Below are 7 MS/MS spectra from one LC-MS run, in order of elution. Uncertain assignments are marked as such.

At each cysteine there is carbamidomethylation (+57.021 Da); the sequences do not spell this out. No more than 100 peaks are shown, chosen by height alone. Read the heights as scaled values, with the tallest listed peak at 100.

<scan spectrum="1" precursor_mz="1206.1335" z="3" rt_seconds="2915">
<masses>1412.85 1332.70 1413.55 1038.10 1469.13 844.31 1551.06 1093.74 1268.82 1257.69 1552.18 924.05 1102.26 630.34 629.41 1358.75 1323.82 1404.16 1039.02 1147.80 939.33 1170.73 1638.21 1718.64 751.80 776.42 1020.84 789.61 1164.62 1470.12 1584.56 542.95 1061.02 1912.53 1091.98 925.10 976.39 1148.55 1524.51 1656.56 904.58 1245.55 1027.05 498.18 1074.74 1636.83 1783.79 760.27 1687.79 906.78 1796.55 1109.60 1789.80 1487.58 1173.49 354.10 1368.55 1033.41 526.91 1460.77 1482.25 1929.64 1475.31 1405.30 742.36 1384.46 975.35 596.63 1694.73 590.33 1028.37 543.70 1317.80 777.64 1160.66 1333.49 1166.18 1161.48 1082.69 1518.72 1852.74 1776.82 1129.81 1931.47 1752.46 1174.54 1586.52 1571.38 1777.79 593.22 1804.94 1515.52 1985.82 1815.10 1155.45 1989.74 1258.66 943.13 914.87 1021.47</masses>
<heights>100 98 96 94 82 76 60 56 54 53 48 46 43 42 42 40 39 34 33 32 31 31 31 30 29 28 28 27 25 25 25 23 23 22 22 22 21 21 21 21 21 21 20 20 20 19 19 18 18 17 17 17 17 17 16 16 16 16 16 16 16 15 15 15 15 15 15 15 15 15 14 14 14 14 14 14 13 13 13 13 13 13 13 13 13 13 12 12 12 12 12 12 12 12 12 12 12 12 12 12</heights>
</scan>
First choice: LDDGDYLCEDGCQNN(deam)CPACTPGQAQHYEGDR
Confidence in the match: very weak, 25%
Runners-up: LDDGDYLCEDGCQN(deam)NCPACTPGQAQHYEGDR [very weak, 20%]; LDDGDYLCEDGCQNNCPACTPGQAQHYEGDR selected as M+1 [very weak, 15%]; LDDGDYLCEDGCQ(deam)NNCPACTPGQAQHYEGDR [very weak, 15%]
What each peak is for the leading candidate: 1413.55 [b12+], 844.31 [y15++], 1551.06 [y26++], 1268.82 [y22++], 1257.69 [y11+], 924.05 [y16++], 1102.26 [y19++], 629.41 [y11++], 1358.75 [y12+], 776.42 [y6+], 1091.98 [y28+++], 904.58 [y7+], 975.35 [y8+], 1694.73 [y29++], 1160.66 [y10+], 1518.72 [y13+], 1752.46 [y30++], 1571.38 [b27++], 1258.66 [y11+ isotope]

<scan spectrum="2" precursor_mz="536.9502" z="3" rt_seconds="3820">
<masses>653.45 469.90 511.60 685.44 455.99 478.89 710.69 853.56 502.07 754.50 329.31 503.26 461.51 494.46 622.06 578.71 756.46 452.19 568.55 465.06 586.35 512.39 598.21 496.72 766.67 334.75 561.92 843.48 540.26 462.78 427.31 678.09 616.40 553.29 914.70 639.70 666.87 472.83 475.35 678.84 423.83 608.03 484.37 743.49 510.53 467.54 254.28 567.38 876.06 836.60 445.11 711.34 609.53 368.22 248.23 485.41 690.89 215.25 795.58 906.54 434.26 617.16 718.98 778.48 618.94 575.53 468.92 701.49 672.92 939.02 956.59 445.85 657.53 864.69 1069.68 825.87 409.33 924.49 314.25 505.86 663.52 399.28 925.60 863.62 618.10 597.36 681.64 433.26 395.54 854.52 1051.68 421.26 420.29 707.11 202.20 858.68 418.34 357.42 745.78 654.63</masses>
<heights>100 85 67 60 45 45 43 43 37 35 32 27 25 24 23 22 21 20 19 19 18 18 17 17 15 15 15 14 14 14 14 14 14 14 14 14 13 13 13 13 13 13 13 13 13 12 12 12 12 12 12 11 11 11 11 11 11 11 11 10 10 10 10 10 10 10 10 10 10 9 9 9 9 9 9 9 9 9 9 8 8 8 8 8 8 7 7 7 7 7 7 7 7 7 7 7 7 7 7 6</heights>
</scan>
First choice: RPW(diox)NVASLIYETK
Confidence in the match: strong, 85%
Calculated monoisotopic mass: 1607.8308 Da | Precursor error: -1.2 ppm | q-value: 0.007
What each peak is: 653.45 [y5+], 469.90 [b8-H2O++], 685.44 [b5+], 478.89 [b8++], 853.56 [y7+], 756.46 [b6+], 586.35 [b4+], 843.48 [b7+], 540.26 [y4+], 462.78 [y8++], 427.31 [y7++], 254.28 [b2+], 248.23 [y2+], 956.59 [b8+], 1069.68 [b9+], 924.49 [y8+], 681.64 [b11++], 854.52 [y7+ isotope], 1051.68 [b9-H2O+], 418.34 [y7-H2O++], 654.63 [y5+ isotope]

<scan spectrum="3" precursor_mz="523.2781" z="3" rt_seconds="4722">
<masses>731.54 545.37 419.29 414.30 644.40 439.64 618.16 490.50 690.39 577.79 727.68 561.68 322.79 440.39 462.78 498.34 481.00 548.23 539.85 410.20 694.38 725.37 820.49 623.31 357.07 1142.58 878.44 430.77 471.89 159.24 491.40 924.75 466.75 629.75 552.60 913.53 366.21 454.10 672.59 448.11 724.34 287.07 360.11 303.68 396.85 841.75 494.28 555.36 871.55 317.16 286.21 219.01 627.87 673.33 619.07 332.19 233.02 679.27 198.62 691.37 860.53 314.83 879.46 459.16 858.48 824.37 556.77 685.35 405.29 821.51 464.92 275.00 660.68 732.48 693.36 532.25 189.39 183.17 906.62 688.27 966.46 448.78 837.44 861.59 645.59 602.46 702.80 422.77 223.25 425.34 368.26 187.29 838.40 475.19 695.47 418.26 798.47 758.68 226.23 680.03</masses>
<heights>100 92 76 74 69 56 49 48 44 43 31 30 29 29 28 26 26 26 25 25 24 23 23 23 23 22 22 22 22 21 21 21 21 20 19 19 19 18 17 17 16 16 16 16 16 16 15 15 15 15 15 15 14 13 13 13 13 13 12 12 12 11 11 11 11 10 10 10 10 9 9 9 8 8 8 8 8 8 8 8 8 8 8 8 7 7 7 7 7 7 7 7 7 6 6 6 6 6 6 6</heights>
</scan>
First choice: no reliable match

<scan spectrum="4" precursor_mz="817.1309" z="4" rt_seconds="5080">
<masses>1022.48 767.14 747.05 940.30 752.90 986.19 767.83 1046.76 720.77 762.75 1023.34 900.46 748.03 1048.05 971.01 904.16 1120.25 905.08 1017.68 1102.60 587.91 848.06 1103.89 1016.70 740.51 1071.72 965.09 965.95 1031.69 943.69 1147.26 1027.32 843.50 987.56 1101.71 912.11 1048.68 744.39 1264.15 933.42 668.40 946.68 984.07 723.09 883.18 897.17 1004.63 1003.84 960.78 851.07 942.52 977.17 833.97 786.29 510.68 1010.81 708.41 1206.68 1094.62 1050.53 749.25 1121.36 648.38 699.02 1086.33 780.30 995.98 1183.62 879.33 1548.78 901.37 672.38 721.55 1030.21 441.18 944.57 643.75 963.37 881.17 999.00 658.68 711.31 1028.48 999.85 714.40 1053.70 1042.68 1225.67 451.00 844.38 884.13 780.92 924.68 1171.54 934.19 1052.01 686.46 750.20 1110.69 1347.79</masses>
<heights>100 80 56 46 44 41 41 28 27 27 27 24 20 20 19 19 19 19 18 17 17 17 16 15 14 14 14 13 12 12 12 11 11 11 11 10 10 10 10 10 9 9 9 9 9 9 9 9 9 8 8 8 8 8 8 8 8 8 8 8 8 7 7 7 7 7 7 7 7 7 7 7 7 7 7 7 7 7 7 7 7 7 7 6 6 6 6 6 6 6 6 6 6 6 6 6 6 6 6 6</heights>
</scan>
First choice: no confident match

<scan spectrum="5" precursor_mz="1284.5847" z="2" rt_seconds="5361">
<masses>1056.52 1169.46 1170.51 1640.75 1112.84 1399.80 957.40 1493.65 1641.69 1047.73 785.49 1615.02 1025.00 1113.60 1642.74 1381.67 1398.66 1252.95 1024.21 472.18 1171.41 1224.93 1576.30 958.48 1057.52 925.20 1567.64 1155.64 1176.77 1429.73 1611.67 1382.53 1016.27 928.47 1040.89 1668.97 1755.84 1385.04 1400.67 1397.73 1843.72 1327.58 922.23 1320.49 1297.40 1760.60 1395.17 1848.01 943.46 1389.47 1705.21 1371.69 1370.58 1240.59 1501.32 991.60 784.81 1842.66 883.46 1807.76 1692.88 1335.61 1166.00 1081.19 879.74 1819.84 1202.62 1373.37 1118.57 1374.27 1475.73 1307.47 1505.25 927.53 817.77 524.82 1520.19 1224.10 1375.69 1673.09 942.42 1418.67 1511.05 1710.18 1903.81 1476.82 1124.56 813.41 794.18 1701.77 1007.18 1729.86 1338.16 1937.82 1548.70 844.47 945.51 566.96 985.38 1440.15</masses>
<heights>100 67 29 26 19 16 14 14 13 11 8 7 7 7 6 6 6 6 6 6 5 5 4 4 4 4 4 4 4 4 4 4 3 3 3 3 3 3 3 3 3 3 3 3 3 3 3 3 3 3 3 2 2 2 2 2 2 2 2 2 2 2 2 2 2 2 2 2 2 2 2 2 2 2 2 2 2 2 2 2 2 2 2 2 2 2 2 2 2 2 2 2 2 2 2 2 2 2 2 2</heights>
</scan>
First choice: TLEIPGN(deam)SDPNM(ox)IPDGDFNSYVR
Confidence in the match: moderate, 75%
Runners-up: TLEIPGNSDPN(deam)M(ox)IPDGDFNSYVR [very weak, 15%]
The fragments leave the site open.
What each peak is for the leading candidate: 1056.52 [y19++], 1169.46 [y10+], 1170.51 [y10+ isotope], 1640.75 [y14+], 1112.84 [y20++], 1399.80 [b13+], 957.40 [y8+], 1641.69 [y14+ isotope], 1047.73 [y19-H2O++], 1381.67 [b13-H2O+], 958.48 [y8+ isotope], 1429.73 [y12+], 1611.67 [b15+], 928.47 [b9+], 1400.67 [b13+ isotope], 1843.72 [y16+ isotope], 1371.69 [a13+], 1842.66 [y16+], 883.46 [y7-NH3+]

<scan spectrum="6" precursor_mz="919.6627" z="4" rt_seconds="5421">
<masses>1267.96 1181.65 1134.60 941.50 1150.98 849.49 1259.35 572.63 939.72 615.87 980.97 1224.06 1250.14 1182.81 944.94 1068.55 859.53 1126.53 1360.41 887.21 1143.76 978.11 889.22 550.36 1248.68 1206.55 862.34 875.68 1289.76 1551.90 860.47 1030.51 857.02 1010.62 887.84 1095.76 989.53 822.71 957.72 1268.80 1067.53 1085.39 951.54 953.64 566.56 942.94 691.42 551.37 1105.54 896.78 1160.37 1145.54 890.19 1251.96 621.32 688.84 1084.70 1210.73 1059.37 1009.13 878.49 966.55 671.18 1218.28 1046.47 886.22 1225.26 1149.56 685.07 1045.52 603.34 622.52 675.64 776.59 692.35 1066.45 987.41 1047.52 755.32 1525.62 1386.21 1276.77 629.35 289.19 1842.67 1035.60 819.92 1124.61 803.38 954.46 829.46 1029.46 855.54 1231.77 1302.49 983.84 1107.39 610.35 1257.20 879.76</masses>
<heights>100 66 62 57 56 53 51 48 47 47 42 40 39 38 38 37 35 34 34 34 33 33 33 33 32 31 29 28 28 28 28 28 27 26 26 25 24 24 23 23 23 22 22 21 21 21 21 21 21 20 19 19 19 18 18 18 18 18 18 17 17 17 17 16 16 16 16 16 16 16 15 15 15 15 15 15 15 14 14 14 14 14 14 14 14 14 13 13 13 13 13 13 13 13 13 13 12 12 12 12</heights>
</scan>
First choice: ADDKVYPGEQYTYMLLATEEQSPGEGD(-h2o)GNCVTR
Confidence in the match: very weak, 20%
Runners-up: ADDKVYPGEQYTYMLLATEEQSPGEGDGNCVT(-h2o)R [very weak, 15%]
The fragments leave the site open.
What each peak is for the leading candidate: 615.87 [y12++], 1224.06 [b21++], 944.94 [b16++], 859.53 [y16++], 1143.76 [y11+], 1030.51 [b18++], 887.84 [b15++], 989.53 [y9+], 951.54 [y18++], 1046.47 [y10+], 803.38 [y7+], 829.46 [b8-NH3+], 1029.46 [y10-NH3+]

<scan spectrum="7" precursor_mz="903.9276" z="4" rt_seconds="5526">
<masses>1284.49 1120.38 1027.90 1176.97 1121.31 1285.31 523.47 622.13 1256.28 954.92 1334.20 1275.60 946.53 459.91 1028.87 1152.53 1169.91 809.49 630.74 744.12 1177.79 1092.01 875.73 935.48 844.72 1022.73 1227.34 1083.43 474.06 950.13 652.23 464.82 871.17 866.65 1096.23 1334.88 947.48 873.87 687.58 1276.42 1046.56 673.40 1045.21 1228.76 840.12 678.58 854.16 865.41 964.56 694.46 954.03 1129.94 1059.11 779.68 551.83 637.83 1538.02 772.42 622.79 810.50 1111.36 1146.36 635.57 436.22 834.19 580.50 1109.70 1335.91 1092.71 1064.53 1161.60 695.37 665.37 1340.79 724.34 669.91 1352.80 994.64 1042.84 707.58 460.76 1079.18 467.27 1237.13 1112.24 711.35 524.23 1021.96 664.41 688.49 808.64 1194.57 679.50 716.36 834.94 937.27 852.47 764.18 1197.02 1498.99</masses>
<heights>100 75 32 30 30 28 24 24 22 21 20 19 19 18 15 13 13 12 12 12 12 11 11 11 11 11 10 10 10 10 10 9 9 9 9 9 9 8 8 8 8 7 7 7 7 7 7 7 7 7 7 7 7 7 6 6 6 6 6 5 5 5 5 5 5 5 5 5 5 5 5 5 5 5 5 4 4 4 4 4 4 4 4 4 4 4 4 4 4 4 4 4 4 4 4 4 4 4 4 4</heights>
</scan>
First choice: DTDRFSSHVGGTLGQ(deam)FYQEVLWGSPAASDDGRR
Confidence in the match: weak, 60%
Runners-up: DTDRFSSHVGGTLGQFYQ(deam)EVLWGSPAASDDGRR [very weak, 20%]
The fragments leave the site open.
What each peak is for the leading candidate: 1284.49 [y24++], 1120.38 [y20++], 1027.90 [y18++], 1176.97 [y21++], 523.47 [b9++], 1256.28 [y23++], 1334.20 [y25++], 1275.60 [y24-H2O++], 946.53 [b8+ or b26+++], 1169.91 [b21++], 809.49 [b7+], 744.12 [y14++], 1092.01 [y19++], 935.48 [b17++ or y26+++], 474.06 [b8++], 687.58 [b13++], 954.03 [y17++], 810.50 [b7+ isotope]

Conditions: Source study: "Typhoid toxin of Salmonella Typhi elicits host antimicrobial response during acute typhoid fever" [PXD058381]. The sample was obtained from Homo sapiens. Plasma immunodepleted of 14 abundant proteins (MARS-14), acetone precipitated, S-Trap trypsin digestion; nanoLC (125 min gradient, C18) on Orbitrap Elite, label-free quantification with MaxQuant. The sample: material: blood plasma, immunodepleted of 14 abundant proteins. The enzyme used for digestion was trypsin. Fragmentation was carried out by CID, with LTQ Orbitrap Elite as the instrument. Fragment m/z values are accurate only to about 0.5.